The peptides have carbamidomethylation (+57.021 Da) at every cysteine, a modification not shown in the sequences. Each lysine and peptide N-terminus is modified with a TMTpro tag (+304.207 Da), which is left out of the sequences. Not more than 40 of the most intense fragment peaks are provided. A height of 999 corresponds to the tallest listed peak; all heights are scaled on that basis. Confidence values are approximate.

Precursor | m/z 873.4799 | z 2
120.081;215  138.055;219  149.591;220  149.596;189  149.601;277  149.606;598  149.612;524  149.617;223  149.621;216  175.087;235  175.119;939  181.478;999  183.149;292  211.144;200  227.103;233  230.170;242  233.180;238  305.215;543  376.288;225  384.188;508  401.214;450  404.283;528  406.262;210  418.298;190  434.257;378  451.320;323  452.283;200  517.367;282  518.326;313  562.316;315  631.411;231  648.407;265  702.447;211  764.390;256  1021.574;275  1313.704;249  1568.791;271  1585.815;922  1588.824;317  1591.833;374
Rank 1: EQW[Oxidation]LNGLALPER
Reliability: 40%
Assignments:
175.12 → y1
305.22 → intact tag
384.19 → y3-NH3
401.21 → y3
406.26 → a1
434.26 → b1
562.32 → b2
764.39 → b3

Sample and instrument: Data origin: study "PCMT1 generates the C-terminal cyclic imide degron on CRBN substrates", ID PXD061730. The study covers Homo sapiens and Mus musculus. The sample: run type: fraction series; material: hippocampus; tmt channels: wild type and Crbn knockout mice (4 each); fraction: 14. Digestion enzyme: trypsin. Note that the data were acquired on Orbitrap Eclipse with HCD fragmentation.